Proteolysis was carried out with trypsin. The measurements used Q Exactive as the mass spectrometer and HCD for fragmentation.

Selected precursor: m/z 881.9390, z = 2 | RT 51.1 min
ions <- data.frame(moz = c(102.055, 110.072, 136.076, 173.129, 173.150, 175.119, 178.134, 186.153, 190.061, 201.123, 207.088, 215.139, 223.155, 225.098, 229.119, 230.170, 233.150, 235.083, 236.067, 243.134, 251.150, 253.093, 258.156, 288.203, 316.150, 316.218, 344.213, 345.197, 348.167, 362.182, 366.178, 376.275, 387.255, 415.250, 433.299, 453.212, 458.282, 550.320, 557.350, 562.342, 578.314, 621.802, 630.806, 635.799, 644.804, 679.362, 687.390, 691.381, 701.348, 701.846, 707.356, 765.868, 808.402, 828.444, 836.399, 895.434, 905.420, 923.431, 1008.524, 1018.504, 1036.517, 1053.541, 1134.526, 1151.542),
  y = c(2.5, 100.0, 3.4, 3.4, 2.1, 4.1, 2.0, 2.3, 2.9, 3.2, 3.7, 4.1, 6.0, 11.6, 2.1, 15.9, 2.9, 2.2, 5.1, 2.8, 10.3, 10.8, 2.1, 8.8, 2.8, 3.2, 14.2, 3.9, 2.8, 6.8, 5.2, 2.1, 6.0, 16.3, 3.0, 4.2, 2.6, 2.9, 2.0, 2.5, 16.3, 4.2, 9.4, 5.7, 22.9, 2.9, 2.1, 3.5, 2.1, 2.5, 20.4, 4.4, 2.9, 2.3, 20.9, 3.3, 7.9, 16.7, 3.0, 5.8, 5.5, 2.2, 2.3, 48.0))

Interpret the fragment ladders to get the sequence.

For precursor m/z 881.9390 and charge 2+: neutral mass 1761.863 Da.

For the b series, read from the N-terminus and start from a proton (1.007):
b1 344.213: +343.206 = N with the terminal +229.16
b2 415.250: +71.037 = A
b3 578.314: +163.064 = Y
b4 707.356: +129.042 = E
b5 836.399: +129.043 = E
b6 923.431: +87.032 = S
b7 1036.517: +113.086 = L/I
b8 1151.542: +115.025 = D
Last b -> MH+ - H2O (whole peptide): 593.32 = a stretch of undetermined residues

Combined: [+229.1629]-NAYEESLD[593.32]. These steps give only the mass of each gap. Read L as L or I.

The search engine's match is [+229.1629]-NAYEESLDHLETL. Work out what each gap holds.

HLETL weighs 593.317, for the gap of 593.32.
Calculated mass 1761.862 Da; observed 1761.863 Da.

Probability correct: 99%
What each peak is:
233.150 → y2
344.213 → b1
415.250 → b2
578.314 → b3
707.356 → b4
836.399 → b5
923.431 → b6
1036.517 → b7
1151.542 → b8
644.804 → b9++
701.348 → b10++
765.868 → b11++
215.139 → y2-H2O
905.420 → b6-H2O
1018.504 → b7-H2O
635.799 → b9-H2O++
316.218 → a1
387.255 → a2
550.320 → a3
679.362 → a4
808.402 → a5
895.434 → a6
1008.524 → a7
173.129 → internal-SL-CO
201.123 → internal-SL
223.155 → internal-HL-CO
225.098 → internal-DH-CO
229.119 → internal-LD
243.134 → internal-LE
251.150 → internal-HL
253.093 → internal-DH
316.150 → internal-SLD
366.178 → internal-LDH
453.212 → internal-SLDH
102.055 → imm(E)
110.072 → imm(H)
136.076 → imm(Y)
230.170 → tag ion
701.846 → b10++ iso1